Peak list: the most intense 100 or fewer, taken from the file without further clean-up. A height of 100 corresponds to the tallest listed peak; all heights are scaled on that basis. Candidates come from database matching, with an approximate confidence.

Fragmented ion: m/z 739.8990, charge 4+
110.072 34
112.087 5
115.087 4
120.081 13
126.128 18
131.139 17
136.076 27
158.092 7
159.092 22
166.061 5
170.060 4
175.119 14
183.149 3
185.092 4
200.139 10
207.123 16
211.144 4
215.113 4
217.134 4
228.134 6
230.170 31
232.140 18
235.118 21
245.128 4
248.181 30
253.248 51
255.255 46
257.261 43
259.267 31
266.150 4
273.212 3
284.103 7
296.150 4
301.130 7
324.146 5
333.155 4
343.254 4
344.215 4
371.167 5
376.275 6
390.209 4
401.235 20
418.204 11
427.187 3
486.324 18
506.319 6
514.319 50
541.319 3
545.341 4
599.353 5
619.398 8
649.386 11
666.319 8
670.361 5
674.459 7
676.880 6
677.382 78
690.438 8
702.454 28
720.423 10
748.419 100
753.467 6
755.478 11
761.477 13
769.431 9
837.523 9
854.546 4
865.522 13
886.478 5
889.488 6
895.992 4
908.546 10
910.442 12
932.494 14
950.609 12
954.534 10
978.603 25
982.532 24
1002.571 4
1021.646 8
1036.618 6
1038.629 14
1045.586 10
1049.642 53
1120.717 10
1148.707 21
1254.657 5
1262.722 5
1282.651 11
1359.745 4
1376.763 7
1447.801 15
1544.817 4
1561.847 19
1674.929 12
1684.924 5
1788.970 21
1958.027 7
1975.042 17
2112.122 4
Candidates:
1) [TMT6plex]-NGIYAPHWNINANSLLYVIRGEGR - 0.99
PTMs: a TMT 6/10/11-plex tag on the N-terminus
Chemical formula: C131[13C]4H207N38[15N]O36
Calculated mass: 2955.5670 Da
Explained intensity: 56%
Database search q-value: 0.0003
Precursor neutral mass: 2955.567 Da
Order not fixed by the main ion series: S14-R20, G21-E22
Fragment ions: Imm-H (110.072), Imm-R-NH3 (112.087), reporter (126.128), reporter (131.139), Imm-Y (136.076), y1-NH3 (158.092), Imm-W (159.092), y1 (175.119), int NI-CO (200.139), int PH-CO (207.123), y2-NH3 (215.113), int NI (228.134), tag ion (230.170), y2 (232.140), int PH (235.118), int HW-CO (296.150), int WN (301.130), int HW (324.146), b1 (344.215), b2 (401.235), y4 (418.204), a3 (486.324), b3 (514.319), a4 (649.386), y6-NH3 (670.361), b4 (677.382), a5 (720.423), b5 (748.419), y7-NH3 (769.431), y16-NH3(2+) (886.478), y8-NH3 (932.494), a7 (954.534), b7 (982.532), y9-NH3 (1045.586), a9 (1254.657), y11 (1262.722), b9 (1282.651), y12-NH3 (1359.745), y12 (1376.763), y13 (1447.801), y14-NH3 (1544.817), y14 (1561.847), y15 (1674.929), y16 (1788.970), y17-NH3 (1958.027), y17 (1975.042), y18 (2112.122)

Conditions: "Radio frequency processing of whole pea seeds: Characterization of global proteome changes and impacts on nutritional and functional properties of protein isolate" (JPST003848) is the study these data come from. The sample under study is from Lathyrus oleraceus subsp. oleraceus. Recorded for this sample: material: seed protein isolate. The proteins underwent trypsin digestion. Acquisition instrument: Q Exactive.